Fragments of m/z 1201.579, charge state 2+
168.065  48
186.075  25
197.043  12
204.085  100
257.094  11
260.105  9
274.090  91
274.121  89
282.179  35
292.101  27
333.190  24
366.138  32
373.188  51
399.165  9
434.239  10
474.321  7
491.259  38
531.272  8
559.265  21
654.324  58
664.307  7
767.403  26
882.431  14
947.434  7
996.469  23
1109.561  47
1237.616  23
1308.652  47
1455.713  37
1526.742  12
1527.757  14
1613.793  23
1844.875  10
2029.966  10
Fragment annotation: C[Carbamidomethyl]V internal (260.11); b2 (274.12); y2 (333.19); b3 (373.19); y3 (434.24); y4 (491.26); a4 (531.27); b4 (559.27); y5 (654.32); y6 (767.40); y7 (882.43); b8 (947.43); y8 (996.47); y9 (1109.56); y10 (1237.62); y11 (1308.65); y12 (1455.71); y13 (1526.74); y13 13C (1527.76); y14 (1613.79); y17 (2029.97)
Match: LC[Carbamidomethyl]VWTESAFAQLNDIYGTWK
Match confidence: 99%
Modified residues: carbamidomethylation on C2
Molecular formula: C111H160N26O32S
Monoisotopic mass: 2401.1413 Da
Explained intensity: 59%
Bond coverage: 16 of 19
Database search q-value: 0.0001
Protein match: AAEL009994-PA (AaeL_AAEL009994, Q16U76)
Position in protein: 252-271
Observed mass: 2401.143 Da
Residues the ladder does not order: L1-C2, T5-E6, W19-K20

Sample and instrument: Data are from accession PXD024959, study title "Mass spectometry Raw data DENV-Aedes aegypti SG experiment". Organisms in this study: Aedes aegypti and Dengue virus. Proteins were digested with trypsin.